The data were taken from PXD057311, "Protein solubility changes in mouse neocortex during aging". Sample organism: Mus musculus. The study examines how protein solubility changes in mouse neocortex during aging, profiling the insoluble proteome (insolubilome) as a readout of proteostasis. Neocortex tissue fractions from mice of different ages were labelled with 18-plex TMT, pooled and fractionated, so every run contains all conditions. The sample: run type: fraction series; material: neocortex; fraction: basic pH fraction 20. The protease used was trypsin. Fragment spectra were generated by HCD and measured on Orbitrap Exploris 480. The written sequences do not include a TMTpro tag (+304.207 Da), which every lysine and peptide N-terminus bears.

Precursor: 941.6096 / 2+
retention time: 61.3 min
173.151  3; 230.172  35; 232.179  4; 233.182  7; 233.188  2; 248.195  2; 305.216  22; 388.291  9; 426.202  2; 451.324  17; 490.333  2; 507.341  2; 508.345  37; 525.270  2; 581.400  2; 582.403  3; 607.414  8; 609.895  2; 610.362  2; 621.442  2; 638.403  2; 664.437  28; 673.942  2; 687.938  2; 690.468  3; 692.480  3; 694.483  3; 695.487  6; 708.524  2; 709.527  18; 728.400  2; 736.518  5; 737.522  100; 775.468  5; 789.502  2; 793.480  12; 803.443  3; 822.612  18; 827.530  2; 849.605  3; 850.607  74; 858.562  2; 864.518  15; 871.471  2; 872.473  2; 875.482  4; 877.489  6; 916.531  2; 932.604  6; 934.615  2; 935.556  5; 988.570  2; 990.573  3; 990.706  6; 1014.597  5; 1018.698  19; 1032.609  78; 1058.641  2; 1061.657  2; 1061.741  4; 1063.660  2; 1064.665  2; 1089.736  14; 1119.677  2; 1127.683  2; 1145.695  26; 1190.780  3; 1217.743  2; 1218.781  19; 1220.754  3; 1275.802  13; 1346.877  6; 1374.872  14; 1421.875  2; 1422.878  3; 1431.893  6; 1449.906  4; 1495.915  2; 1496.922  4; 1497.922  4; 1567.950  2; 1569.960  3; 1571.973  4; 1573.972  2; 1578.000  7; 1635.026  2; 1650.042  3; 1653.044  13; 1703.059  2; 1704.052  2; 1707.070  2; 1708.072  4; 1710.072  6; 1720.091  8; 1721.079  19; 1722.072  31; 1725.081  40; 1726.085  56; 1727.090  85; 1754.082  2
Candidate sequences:
- KLPAAEGVGK | firm, 99%
Molecular formula: C67[13C]21H151N15[15N]6O22
Calculated monoisotopic mass: 1881.1869 Da
Bond coverage: 9 of 9
Protein: WD repeat-containing protein 7 (Wdr7, Q920I9)
Protein positions: 868-877
Order taken from the database: none
What each peak is: [(305.22, "cleaved tag"), (426.20, "PAAEG internal"), (451.32, "y1+"), (490.33, "y2-H2O+"), (508.35, "y2+"), (525.27, "PAAEGV internal"), (607.41, "y3+"), (609.90, "b6++"), (638.40, "b7++"), (664.44, "y4+"), (687.94, "b8++"), (709.53, "a1+"), (737.52, "b1+"), (775.47, "y5-H2O+"), (793.48, "y5+"), (822.61, "a2+"), (850.61, "b2+"), (864.52, "y6+"), (932.60, "prec-H2O++"), (935.56, "y7+"), (990.71, "a4+"), (1014.60, "y8-H2O+"), (1018.70, "b4+"), (1032.61, "y8+"), (1061.74, "a5+"), (1089.74, "b5+"), (1127.68, "y9-H2O+"), (1145.70, "y9+"), (1190.78, "a6+"), (1218.78, "b6+"), (1275.80, "b7+"), (1346.88, "a8+"), (1374.87, "b8+"), (1431.89, "b9+")]